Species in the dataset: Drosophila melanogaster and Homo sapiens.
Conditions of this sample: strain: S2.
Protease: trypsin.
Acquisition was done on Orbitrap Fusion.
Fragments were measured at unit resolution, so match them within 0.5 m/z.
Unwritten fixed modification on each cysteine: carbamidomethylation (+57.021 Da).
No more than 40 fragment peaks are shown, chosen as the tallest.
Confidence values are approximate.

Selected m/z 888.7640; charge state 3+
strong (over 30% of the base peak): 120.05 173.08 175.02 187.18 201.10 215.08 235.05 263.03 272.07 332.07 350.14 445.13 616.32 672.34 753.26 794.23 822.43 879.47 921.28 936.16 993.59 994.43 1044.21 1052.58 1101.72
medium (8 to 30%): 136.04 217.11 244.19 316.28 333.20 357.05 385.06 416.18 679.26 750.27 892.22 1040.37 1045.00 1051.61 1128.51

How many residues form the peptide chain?
Number of residues: 23.

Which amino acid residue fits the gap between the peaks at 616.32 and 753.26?
gap=136.94; residue=histidine (H); residue mass=137.06

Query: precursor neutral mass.
The neutral mass is 2663.270 Da, from (m/z − 1.00728) × 3.

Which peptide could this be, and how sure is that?
DFSLDTDLDGEIYADQLHSLIQR
Chance of being right: 0.99
Not ruled out: none

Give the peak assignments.
120.05 F immonium
136.04 Y immonium
175.02 y1
235.05 a2
263.03 b2
332.07 b3-H2O
350.14 b3
416.18 y3
445.13 b4-H2O
616.32 y5
672.34 y11²⁺
679.26 b6
753.26 y6
794.23 b7
879.47 y15²⁺
936.16 y16²⁺
993.59 y17²⁺
1044.21 y18²⁺
1101.72 y19²⁺

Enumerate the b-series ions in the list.
b2, b3, b6 and b7.